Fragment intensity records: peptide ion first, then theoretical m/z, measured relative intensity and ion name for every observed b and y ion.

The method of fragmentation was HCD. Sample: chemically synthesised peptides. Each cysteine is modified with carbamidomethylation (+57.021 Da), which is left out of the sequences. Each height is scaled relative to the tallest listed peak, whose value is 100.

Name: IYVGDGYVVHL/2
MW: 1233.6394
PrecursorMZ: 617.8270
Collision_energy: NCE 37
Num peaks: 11
132.102 3 y1
269.161 100 y2
277.155 50 b2
368.229 30 y3
467.298 8 y4
630.361 3 y5
687.382 14 y6
802.409 5 y7
859.431 34 y8
958.499 21 y9
1121.563 5 y10

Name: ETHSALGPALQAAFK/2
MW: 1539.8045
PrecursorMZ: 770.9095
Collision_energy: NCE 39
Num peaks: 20
147.113 99 y1
294.181 100 y2
365.218 69 y3
368.156 60 b3
397.196 10 b8^2
432.714 6 b9^2
436.255 77 y4
455.188 57 b4
526.226 38 b5
564.314 28 y5
639.310 31 b6
677.398 23 y6
696.331 40 b7
845.488 7 y8
864.421 52 b9
902.509 43 y9
977.505 18 b10
1015.594 10 y10
1086.631 8 y11
1173.663 16 y12

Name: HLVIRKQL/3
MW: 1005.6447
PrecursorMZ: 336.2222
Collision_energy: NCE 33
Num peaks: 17
132.102 25 y1
251.150 100 b2
260.160 2 y2
310.206 31 b5^2
329.224 2 y5^2
350.219 32 b3
374.253 26 b6^2
378.758 6 y6^2
388.255 2 y3
435.300 4 y7^2
438.282 5 b7^2
463.303 6 b4
544.357 22 y4
619.404 3 b5
657.441 23 y5
747.499 3 b6
756.509 46 y6

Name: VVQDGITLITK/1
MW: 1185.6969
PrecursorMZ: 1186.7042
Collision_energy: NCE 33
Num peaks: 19
147.113 4 y1
199.144 9 b2
248.160 38 y2
327.203 26 b3
361.245 27 y3
442.230 20 b4
474.329 50 y4
499.251 48 b5
575.376 100 y5
612.335 44 b6
688.460 12 y6
713.383 74 b7
745.482 70 y7
826.467 55 b8
860.509 23 y8
939.551 21 b9
988.567 20 y9
1040.599 5 b10
1087.636 6 y10

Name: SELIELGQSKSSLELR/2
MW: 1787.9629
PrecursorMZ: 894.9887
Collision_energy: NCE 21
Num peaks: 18
175.119 11 y1
288.203 55 y2
330.166 19 b3
417.246 13 y3
443.250 15 b4
572.293 48 b5
609.346 39 y11^2
673.867 21 y12^2
685.377 23 b6
704.394 41 y6
730.409 17 y13^2
786.951 73 y14^2
832.489 15 y7
919.521 24 y8
1047.579 21 y9
1085.584 18 b10
1104.601 100 y10
1217.685 43 y11

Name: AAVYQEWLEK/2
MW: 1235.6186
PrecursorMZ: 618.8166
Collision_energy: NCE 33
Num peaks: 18
143.081 43 b2
147.113 14 y1
242.150 43 b3
276.155 19 y2
389.239 21 y3
405.213 4 b4
416.714 2 y6^2
498.245 11 y7^2
533.272 1 b5
547.779 2 y8^2
575.319 31 y4
662.314 1 b6
704.361 39 y5
832.420 55 y6
848.394 1 b7
995.483 100 y7
1094.552 23 y8
1165.589 3 y9

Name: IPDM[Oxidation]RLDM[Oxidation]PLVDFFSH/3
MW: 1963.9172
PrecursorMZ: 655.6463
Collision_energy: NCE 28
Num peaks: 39
156.077 96 y1
211.144 24 b2
243.109 54 y2
315.157 2 b5^2
326.171 4 b3
371.699 1 b6^2
376.174 2 y6^2
390.177 17 y3
429.213 31 b7^2
473.206 1 b4
481.243 48 y8^2
502.731 53 b8^2
537.246 81 y4
551.257 66 b9^2
554.760 8 y9^2
607.799 32 b10^2
612.274 21 y10^2
629.308 6 b5
652.273 71 y5
657.333 11 b11^2
714.847 23 b12^2
742.392 3 b6
746.866 3 y12^2
751.341 74 y6
788.381 16 b13^2
820.384 21 y13^2
857.419 7 b7
861.915 2 b14^2
864.425 11 y7
877.897 45 y14^2
905.431 6 b15^2
926.424 100 y15^2
961.478 38 y8
1004.454 15 b8
1101.507 3 b9
1108.513 7 y9
1214.591 2 b10
1313.659 2 b11
1428.686 1 b12

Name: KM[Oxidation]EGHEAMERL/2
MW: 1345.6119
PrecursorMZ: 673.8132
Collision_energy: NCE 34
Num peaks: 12
405.180 28 b3
443.216 23 y7^2
471.727 22 y8^2
536.248 30 y9^2
599.261 31 b5
608.266 28 b10^2
609.766 90 y10^2
619.323 59 y5
748.366 44 y6
885.425 47 y7
942.446 66 y8
1071.489 100 y9